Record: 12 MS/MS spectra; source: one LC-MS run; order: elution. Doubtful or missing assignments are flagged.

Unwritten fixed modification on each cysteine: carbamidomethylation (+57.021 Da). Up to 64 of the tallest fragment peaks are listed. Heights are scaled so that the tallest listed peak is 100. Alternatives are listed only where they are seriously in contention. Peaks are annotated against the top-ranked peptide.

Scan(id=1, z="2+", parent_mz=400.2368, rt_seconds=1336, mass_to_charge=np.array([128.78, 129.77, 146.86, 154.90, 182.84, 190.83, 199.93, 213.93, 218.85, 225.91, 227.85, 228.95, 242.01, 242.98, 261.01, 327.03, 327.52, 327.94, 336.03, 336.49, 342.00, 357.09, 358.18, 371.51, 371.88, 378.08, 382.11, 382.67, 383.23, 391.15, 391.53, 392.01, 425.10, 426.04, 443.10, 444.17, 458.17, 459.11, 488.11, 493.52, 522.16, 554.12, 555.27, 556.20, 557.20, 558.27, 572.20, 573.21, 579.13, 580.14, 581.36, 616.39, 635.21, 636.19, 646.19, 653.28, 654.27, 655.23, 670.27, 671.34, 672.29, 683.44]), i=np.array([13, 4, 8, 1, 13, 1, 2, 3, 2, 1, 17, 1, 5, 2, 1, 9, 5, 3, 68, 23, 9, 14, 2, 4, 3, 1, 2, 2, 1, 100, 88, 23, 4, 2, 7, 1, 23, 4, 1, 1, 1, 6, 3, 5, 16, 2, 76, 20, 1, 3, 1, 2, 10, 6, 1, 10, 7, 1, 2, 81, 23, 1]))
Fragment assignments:
  146.86 y1 +K
  357.09 y3 +PI
  458.17 y4 +T
  572.20 y5 +N
  671.34 y6 +V
  336.03 y6^2+
  342.00 b4
  443.10 b5 +T
  653.28 b7 +PI
  242.01 y2-H2O
  554.12 y5-H2O
  425.10 b5-H2O
  635.21 b7-H2O
  199.93 a3
  391.15 precursor-H2O^2+
  358.18 y3 13C
  444.17 b5 13C
  459.11 y4 13C
  573.21 y5 13C
  672.29 y6 13C
First choice: GAVNTPIK
How sure: near certain
Also possible: nothing close
Precursor neutral mass: 798.459 Da

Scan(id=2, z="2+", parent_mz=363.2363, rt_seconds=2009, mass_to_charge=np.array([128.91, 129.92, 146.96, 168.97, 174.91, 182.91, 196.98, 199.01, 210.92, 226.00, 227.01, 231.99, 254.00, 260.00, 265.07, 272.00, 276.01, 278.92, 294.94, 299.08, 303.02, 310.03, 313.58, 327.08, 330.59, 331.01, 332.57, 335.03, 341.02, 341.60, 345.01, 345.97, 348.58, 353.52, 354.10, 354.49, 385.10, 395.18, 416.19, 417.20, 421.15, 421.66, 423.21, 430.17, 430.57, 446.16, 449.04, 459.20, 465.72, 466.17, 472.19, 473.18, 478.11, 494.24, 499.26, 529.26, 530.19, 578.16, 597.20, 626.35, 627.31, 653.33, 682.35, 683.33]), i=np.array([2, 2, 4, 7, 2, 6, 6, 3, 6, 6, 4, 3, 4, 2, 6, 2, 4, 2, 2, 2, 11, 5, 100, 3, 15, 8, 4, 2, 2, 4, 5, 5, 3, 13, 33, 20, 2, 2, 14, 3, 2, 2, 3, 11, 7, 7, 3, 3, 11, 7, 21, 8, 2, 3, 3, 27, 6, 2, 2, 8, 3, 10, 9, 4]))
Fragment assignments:
  231.99 y2 +GR
  303.02 y3 +A
  416.19 y4 +L
  529.26 y5 +L
  626.35 y6 +P
  313.58 y6^2+
  196.98 b2 +VP
  423.21 b4 +LL
  494.24 b5 +A
  168.97 a2
  354.10 precursor-H2O^2+
  417.20 y4 13C
  530.19 y5 13C
  627.31 y6 13C
First choice: VPLLAGR
How sure: near certain
Also possible: nothing close
Precursor neutral mass: 724.458 Da

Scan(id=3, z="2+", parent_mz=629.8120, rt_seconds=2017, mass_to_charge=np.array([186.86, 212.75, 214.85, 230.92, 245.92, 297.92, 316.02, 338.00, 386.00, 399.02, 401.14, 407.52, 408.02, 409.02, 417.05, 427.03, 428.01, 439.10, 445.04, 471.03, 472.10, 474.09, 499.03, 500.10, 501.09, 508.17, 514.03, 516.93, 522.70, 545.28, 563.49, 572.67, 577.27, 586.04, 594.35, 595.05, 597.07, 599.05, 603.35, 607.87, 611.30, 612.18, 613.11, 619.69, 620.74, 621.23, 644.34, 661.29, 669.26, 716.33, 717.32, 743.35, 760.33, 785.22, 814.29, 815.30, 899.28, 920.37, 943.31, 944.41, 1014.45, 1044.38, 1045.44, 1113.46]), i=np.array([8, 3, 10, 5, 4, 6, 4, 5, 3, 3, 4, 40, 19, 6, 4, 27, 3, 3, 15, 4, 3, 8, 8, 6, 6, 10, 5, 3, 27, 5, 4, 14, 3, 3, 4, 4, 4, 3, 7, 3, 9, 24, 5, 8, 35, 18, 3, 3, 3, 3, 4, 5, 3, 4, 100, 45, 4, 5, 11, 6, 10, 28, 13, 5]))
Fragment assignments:
  245.92 y2 +AR
  474.09 y4 +NN
  717.32 y6 +GW
  814.29 y7 +P
  407.52 y7^2+
  943.31 y8 +E
  1044.38 y9 +T
  522.70 y9^2+
  316.02 b3 +TIT
  445.04 b4 +E
  599.05 b6 +PG
  785.22 b7 +W
  899.28 b8 +N
  427.03 b4-H2O
  417.05 a4
  620.74 precursor-H2O^2+
  428.01 b4-H2O 13C
  815.30 y7 13C
  944.41 y8 13C
  1045.44 y9 13C
First choice: TITEPGWNNAR
How sure: near certain
Also possible: nothing close
Precursor neutral mass: 1257.609 Da

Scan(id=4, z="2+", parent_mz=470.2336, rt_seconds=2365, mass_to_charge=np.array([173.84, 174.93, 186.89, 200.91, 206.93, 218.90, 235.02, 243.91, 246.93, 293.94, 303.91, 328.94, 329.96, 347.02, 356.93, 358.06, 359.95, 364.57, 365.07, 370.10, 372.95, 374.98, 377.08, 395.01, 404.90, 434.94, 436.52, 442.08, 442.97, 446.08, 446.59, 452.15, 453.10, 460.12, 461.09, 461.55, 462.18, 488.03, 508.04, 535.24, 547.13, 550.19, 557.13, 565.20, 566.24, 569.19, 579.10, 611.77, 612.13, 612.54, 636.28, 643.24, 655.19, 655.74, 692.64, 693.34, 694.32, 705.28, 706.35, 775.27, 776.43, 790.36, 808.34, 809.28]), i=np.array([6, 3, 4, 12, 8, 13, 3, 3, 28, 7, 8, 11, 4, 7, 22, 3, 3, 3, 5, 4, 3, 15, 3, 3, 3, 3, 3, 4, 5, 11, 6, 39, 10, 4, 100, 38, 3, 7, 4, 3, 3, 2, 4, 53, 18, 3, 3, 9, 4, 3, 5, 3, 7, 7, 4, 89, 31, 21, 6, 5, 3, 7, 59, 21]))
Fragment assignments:
  365.07 y3 +AFK
  452.15 y4 +S
  565.20 y5 +I
  636.28 y6 +A
  693.34 y7 +G
  808.34 y8 +D
  246.93 b2 +MD
  303.91 b3 +G
  374.98 b4 +A
  488.03 b5 +I
  790.36 y8-H2O
  356.93 b4-H2O
  557.13 b6-H2O
  775.27 b8-H2O
  218.90 a2
  460.12 a5
  461.09 precursor-H2O^2+
  358.06 b4-H2O 13C
  453.10 y4 13C
  566.24 y5 13C
  694.32 y7 13C
  809.28 y8 13C
First choice: MDGAISAFK
How sure: near certain
Also possible: nothing close
Precursor neutral mass: 938.453 Da

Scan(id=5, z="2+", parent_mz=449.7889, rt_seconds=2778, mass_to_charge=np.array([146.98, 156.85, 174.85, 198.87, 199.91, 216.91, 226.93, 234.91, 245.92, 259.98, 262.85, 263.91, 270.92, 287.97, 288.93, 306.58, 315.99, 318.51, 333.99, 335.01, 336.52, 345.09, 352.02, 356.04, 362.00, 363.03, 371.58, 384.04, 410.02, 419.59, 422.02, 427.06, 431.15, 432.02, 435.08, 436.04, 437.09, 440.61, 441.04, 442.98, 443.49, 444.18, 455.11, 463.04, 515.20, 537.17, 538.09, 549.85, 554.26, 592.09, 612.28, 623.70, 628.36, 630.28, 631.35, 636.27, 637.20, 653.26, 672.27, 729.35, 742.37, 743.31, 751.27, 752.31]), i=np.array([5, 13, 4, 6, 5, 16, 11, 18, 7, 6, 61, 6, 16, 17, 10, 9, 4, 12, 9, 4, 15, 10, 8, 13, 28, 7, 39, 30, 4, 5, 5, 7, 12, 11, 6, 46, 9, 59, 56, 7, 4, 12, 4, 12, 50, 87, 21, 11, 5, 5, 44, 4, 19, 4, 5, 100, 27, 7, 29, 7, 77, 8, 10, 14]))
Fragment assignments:
  146.98 y1 +K
  245.92 y2 +V
  345.09 y3 +V
  444.18 y4 +V
  515.20 y5 +A
  628.36 y6 +L
  742.37 y7 +N
  371.58 y7^2+
  156.85 b2 +GV
  270.92 b3 +N
  384.04 b4 +L
  455.11 b5 +A
  554.26 b6 +V
  653.26 b7 +V
  752.31 b8 +V
  537.17 b6-NH3
  636.27 b7-NH3
  356.04 a4
  440.61 precursor-H2O^2+
  538.09 b6-NH3 13C
  637.20 b7-NH3 13C
  743.31 y7 13C
First choice: GVNLAVVVK
How sure: toss-up
Also possible: GVNIAVVVK [toss-up]
Precursor neutral mass: 897.563 Da

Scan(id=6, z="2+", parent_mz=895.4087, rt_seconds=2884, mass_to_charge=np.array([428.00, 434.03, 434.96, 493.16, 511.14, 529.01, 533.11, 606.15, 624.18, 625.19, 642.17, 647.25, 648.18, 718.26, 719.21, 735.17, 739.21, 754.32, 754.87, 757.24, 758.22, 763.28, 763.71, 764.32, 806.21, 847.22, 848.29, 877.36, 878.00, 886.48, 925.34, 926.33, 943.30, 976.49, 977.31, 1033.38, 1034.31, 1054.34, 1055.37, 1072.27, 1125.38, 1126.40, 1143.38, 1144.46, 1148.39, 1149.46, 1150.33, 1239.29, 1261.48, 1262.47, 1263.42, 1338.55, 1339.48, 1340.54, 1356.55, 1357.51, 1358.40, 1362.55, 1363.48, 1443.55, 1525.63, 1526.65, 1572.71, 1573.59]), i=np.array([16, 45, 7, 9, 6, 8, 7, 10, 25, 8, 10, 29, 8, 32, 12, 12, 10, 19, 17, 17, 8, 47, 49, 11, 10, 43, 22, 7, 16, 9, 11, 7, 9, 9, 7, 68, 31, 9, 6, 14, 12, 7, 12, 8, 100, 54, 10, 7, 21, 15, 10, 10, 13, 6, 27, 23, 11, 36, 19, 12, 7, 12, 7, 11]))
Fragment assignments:
  434.03 y4
  533.11 y5 +V
  647.25 y6 +N
  718.26 y7 +A
  847.22 y8 +E
  976.49 y9 +E
  1033.38 y10 +G
  1148.39 y11 +D
  1261.48 y12 +L
  1362.55 y13 +T
  1525.63 y14 +Y
  763.71 y14^2+
  428.00 b3 +TYY
  529.01 b4 +T
  642.17 b5 +L
  757.24 b6 +D
  943.30 b8 +GE
  1072.27 b9 +E
  1143.38 b10 +A
  1356.55 b12 +NV
  1443.55 b13 +S
  1572.71 b14 +E
  511.14 b4-H2O
  624.18 b5-H2O
  739.21 b6-H2O
  925.34 b8-H2O
  1054.34 b9-H2O
  1125.38 b10-H2O
  1239.29 b11-H2O
  1338.55 b12-H2O
  1339.48 b12-NH3
  886.48 precursor-H2O^2+
  434.96 y4 13C
  625.19 b5-H2O 13C
  648.18 y6 13C
  719.21 y7 13C
  758.22 b6 13C
  848.29 y8 13C
  926.33 b8-H2O 13C
  977.31 y9 13C
  1034.31 y10 13C
  1144.46 b10 13C
  1149.46 y11 13C
  1262.47 y12 13C
  1340.54 b12-NH3 13C
  1357.51 b12 13C
  1363.48 y13 13C
First choice: TYYTLDGEEANVSEAK
How sure: near certain
Also possible: nothing close
Precursor neutral mass: 1788.803 Da

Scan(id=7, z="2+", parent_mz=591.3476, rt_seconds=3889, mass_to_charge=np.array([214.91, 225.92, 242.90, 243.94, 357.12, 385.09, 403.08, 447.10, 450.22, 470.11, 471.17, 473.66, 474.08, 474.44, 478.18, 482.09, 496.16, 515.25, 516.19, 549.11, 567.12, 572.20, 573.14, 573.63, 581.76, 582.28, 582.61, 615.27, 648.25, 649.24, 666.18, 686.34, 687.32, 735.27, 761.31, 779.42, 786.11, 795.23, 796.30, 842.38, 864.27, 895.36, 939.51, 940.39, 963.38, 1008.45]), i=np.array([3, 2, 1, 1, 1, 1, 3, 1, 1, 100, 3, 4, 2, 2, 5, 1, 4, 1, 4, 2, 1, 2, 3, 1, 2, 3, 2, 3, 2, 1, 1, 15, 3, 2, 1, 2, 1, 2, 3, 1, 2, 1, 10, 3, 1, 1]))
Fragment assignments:
  403.08 y4
  516.19 y5 +L
  615.27 y6 +V
  686.34 y7 +A
  939.51 y10 +PGV
  470.11 y10^2+
  496.16 b5
  478.18 b5-H2O
  549.11 b6-H2O
  214.91 a2
  582.28 precursor-H2O^2+
  687.32 y7 13C
  940.39 y10 13C
First choice: ELPGVAVLNAAK
How sure: near certain
Also possible: nothing close
Precursor neutral mass: 1180.681 Da

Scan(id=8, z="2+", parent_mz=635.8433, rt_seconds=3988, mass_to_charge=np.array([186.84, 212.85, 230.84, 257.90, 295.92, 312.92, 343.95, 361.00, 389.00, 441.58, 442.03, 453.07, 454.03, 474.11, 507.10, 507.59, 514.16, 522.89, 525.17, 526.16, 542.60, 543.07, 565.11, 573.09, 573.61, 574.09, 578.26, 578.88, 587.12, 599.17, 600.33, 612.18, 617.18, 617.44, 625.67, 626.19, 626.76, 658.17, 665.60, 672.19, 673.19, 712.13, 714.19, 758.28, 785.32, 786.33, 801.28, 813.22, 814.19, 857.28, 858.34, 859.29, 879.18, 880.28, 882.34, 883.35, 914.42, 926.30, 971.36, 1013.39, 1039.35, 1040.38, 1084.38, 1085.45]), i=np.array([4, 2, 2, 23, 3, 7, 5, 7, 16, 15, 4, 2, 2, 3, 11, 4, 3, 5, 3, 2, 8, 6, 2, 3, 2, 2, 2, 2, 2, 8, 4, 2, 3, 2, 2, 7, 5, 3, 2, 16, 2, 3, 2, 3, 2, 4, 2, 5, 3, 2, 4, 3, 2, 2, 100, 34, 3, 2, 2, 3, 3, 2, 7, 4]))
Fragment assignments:
  672.19 y6
  785.32 y7 +I
  882.34 y8 +P
  441.58 y8^2+
  1013.39 y9 +M
  507.10 y9^2+
  1084.38 y10 +A
  542.60 y10^2+
  257.90 b3 +SVA
  389.00 b4 +M
  599.17 b6 +PI
  880.28 b9 +PAL
  361.00 a4
  626.76 precursor-H2O^2+
  600.33 b6 13C
  673.19 y6 13C
  883.35 y8 13C
  1085.45 y10 13C
First choice: SVAMPIPALSER
How sure: near certain
Also possible: nothing close
Precursor neutral mass: 1269.672 Da

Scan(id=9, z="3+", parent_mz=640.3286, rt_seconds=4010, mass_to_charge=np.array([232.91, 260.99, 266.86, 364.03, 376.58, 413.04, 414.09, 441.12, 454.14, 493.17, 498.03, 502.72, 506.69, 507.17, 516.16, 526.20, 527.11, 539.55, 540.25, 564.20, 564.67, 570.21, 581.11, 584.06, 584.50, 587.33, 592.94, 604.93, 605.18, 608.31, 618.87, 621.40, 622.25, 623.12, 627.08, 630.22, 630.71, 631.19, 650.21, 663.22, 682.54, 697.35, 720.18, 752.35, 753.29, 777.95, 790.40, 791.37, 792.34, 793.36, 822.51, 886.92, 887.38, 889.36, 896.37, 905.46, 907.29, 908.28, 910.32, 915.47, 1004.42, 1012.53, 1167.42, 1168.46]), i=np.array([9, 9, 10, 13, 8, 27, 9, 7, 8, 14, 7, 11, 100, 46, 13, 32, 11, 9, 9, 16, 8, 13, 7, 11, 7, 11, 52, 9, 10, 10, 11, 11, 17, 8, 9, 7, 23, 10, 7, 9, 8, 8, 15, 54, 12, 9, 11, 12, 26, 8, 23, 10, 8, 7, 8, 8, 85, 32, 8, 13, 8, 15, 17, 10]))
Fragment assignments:
  413.04 y3 +HEK
  526.20 y4 +I
  752.35 y6 +IL
  915.47 y7 +Y
  1012.53 y8 +P
  506.69 y8^2+
  564.20 y9^2+ +D
  516.16 b4
  663.22 b5 +F
  792.34 b6 +E
  907.29 b7 +D
  454.14 b7^2+
  1004.42 b8 +P
  502.72 b8^2+
  1167.42 b9 +Y
  584.06 b9^2+
  697.35 b11^2+ +IL
  822.51 b13^2+ +IH
  886.92 b14^2+ +E
  622.25 y5-NH3
  889.36 b7-H2O
  414.09 y3 13C
  527.11 y4 13C
  623.12 y5-NH3 13C
  753.29 y6 13C
  793.36 b6 13C
  908.28 b7 13C
  1168.46 b9 13C
First choice: MRVEFEDPYILIHEK
How sure: near certain
Also possible: nothing close
Precursor neutral mass: 1917.964 Da

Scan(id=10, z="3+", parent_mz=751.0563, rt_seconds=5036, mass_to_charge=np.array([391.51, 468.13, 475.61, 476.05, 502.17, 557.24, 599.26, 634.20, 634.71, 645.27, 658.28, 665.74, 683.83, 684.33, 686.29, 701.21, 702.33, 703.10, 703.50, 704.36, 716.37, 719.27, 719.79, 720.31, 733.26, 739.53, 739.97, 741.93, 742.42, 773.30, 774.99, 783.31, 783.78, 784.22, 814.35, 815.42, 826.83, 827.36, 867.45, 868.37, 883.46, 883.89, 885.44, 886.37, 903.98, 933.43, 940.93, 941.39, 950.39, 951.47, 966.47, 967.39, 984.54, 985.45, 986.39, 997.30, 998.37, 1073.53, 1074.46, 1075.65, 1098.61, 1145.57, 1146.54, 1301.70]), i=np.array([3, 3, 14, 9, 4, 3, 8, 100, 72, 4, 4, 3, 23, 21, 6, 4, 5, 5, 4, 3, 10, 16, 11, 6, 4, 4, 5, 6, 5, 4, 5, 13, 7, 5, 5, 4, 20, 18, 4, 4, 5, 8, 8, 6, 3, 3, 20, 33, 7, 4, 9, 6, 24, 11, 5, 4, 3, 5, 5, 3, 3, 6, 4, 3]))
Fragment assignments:
  742.42 y13^2+
  827.36 y15^2+ +AV
  883.89 y16^2+ +I
  940.93 y17^2+ +L
  634.20 y11^2+ or b12^2+
  783.31 y14-H2O^2+ or y14-NH3^2+
  966.47 b9-H2O or y8-H2O
  984.54 y8 or b9
First choice: EEILIAVSELVAEDFAMIMK
How sure: very likely
Also possible: nothing close
Precursor neutral mass: 2250.147 Da

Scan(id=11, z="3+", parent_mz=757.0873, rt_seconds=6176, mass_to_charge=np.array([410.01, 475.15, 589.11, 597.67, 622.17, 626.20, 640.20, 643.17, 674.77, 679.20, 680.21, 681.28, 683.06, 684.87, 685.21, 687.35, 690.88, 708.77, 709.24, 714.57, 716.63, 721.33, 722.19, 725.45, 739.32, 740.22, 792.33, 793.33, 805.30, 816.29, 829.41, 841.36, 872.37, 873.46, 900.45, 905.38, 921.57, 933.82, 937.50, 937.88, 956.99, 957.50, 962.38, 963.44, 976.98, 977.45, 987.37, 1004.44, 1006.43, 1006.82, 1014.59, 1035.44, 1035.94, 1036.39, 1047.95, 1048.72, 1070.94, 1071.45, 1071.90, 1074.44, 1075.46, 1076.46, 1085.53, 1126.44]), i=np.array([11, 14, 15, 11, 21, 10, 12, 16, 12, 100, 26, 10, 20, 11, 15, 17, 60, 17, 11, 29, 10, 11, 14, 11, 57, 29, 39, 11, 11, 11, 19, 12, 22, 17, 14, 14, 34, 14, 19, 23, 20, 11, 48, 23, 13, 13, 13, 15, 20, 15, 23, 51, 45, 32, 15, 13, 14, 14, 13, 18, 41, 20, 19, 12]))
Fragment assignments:
  475.15 y3 +YHR
  622.17 y4 +F
  679.20 y5 +G
  792.33 y6 +I
  905.38 y7 +L
  962.38 y8 +G
  1075.46 y9 +L
  708.77 y12^2+ +PML
  937.88 y16^2+
  987.37 y17^2+ +V
  1035.44 y18^2+ +P
  690.88 y18^3+
  1070.94 y19^2+ +A
  626.20 b6
  597.67 b11^2+
  683.06 b13^2+ +LG
  739.32 b14^2+ +L
  1047.95 b19^2+
  680.21 y5 13C
  793.33 y6 13C
  963.44 y8 13C
  1076.46 y9 13C
First choice: KAPVTENLPMLLGLIGFYHR
How sure: near certain
Also possible: nothing close
Precursor neutral mass: 2268.240 Da

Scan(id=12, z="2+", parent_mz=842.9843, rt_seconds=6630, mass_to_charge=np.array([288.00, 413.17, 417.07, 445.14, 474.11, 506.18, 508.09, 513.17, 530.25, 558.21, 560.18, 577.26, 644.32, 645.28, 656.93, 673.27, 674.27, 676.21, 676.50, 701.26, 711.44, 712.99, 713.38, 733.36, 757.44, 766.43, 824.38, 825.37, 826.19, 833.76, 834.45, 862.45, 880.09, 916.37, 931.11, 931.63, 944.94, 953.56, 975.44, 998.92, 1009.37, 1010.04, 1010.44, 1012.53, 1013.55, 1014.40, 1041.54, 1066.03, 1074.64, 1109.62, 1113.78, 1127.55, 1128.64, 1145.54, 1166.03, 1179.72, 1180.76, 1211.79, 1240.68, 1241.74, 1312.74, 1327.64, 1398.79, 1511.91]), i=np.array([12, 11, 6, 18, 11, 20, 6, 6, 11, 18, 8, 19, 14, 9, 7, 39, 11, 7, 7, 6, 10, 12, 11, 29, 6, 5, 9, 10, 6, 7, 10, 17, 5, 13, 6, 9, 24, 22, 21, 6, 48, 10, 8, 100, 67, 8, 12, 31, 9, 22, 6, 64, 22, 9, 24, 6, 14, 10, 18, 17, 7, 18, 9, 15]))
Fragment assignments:
  474.11 y4
  644.32 y6 +AV
  757.44 y7 +L
  1012.53 y10 +PGT
  1127.55 y11 +D
  1240.68 y12 +L
  712.99 y14^2+ +IA
  445.14 b4
  558.21 b5 +L
  673.27 b6 +D
  1041.54 b10
  1211.79 b12 +AV
  1109.62 y11-H2O
  530.25 a5
  674.27 b6 13C
  1013.55 y10 13C
  1128.64 y11 13C
  1241.74 y12 13C
First choice: FLIALDPGTLAVADLR
How sure: long shot
Also possible: FLLALDPGTLAVADLR [long shot]; FLIALDPGTLAVADIR [long shot]
Precursor neutral mass: 1683.954 Da

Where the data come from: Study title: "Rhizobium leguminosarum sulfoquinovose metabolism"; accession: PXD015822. Organism of origin: Rhizobium cf. leguminosarum. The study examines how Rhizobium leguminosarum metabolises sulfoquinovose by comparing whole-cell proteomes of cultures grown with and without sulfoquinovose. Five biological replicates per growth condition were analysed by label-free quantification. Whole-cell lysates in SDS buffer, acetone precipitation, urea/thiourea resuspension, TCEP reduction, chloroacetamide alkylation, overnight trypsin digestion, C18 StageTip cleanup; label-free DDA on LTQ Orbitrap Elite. Sample conditions: material: whole cell lysate; treatment: sulfoquinovose. Protease used: trypsin. Instrument: LTQ Orbitrap Elite; fragmentation: CID. Low-resolution MS/MS; allow 0.5 m/z on fragment masses.